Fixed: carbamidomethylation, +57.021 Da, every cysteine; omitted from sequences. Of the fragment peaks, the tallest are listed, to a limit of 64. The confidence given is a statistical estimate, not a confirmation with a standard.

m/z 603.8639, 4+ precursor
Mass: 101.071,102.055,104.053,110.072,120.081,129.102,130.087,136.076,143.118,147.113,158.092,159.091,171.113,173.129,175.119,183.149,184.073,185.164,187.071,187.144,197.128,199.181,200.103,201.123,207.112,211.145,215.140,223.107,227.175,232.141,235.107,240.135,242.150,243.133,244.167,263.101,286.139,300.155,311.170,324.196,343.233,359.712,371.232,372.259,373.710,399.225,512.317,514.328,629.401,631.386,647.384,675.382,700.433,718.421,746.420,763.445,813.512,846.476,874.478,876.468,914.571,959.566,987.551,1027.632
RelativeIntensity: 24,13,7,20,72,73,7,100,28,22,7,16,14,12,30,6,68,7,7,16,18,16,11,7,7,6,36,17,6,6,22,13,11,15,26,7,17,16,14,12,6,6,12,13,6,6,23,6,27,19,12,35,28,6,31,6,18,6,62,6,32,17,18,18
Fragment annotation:
147.113 y1
244.167 y2
372.259 y3
629.401 y6
700.433 y7
813.512 y8
914.571 y9
1027.632 y10
514.328 y10++
512.317 b4
675.382 b5
746.420 b6
373.710 b6++
874.478 b7
987.551 b8
129.102 y1-H2O
130.087 y1-NH3
647.384 a5
718.421 a6
846.476 a7
959.566 a8
242.150 internal LAG
286.139 internal EGV
300.155 internal LEG
399.225 internal LEGV
101.071 imm. Q
102.055 imm. E
136.076 imm. Y
Best hit: IRELYAQLLEGVLTLAGTVKPK
Probability correct: 99%
Elemental formula: C111H190N28O31
Calculated monoisotopic mass: 2411.4152 Da
Precursor mass error: +4.7 ppm
Matched intensity: 54%
Cleavages seen: 13 of 21
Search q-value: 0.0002
Taxon: Neurospora crassa
Order taken from the database: I1-L4, L9-V12, G17-V19

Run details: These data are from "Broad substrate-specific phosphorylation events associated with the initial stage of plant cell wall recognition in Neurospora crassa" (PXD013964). Sample source (organism): Neurospora crassa. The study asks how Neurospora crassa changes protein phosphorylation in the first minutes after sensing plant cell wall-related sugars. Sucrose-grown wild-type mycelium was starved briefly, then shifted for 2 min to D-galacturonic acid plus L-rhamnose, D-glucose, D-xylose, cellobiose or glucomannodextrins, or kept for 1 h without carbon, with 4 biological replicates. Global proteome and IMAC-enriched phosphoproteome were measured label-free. Conditions of this sample: strain: FGSC 2489; genotype: wild type; medium: Vogel's salts, pre-grown on 2% sucrose; treatment: glucomannodextrins; dose: 2 mM; time: 2 minute. The peptides come from proteins digested with trypsin. Instrument for these spectra: Q Exactive.